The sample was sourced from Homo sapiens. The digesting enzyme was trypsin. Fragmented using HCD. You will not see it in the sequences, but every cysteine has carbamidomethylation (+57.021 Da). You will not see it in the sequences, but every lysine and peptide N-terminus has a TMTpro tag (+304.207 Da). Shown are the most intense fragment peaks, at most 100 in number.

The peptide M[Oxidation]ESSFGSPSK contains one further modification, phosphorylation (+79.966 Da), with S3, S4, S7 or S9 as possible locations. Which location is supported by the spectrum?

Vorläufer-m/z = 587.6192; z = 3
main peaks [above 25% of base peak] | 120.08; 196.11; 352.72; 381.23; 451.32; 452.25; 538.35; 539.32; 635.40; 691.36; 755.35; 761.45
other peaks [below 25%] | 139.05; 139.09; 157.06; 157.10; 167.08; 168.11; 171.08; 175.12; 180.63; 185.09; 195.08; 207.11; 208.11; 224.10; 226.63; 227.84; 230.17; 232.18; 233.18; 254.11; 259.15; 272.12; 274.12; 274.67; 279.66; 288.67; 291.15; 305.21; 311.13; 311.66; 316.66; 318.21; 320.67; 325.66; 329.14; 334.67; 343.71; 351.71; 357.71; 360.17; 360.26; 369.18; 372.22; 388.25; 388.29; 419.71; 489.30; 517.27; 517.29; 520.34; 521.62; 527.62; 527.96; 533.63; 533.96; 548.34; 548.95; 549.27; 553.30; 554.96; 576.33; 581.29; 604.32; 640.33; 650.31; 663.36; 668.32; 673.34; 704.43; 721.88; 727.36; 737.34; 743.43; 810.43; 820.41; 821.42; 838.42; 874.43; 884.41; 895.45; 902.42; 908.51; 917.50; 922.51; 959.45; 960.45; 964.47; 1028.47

The site of modification is S7; the peptide is M[Oxidation]ESSFGS[Phospho]PSK. y3^2 at 318.21, y2 at 538.35 and y3 at 635.40: consistent with S7, not with S9. Supporting ion data: b4 at 755.35, b5 at 902.42 and b6 at 959.45. Fit: S7, not S4. Take b3 at 668.32, b4 at 755.35 and b5 at 902.42: this evidence fits S7 and not S3.

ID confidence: 0.99
Peak labels:
120.08  imm. F
157.10  internal-PS-CO
167.08  internal-PS-H2O
185.09  internal-PS
305.21  intact tag
318.21  y3^2
352.72  y4-H3PO4^2
381.23  y5-H3PO4^2
451.32  y1
452.25  b1
517.29  b2-CH4SO
520.34  y2-H2O
538.35  y2
553.30  a2
554.96  p-H3PO4^3
581.29  b2
604.32  b3-CH4SO
635.40  y3
640.33  a3
650.31  b3-H2O
668.32  b3
691.36  b4-CH4SO
704.43  y4-H3PO4
727.36  a4
737.34  b4-H2O
755.35  b4
761.45  y5-H3PO4
838.42  b5-CH4SO
874.43  a5
884.41  b5-H2O
895.45  b6-CH4SO
902.42  b5
908.51  y6-H3PO4
959.45  b6
960.45  b6 iso1
1028.47  b7-H3PO4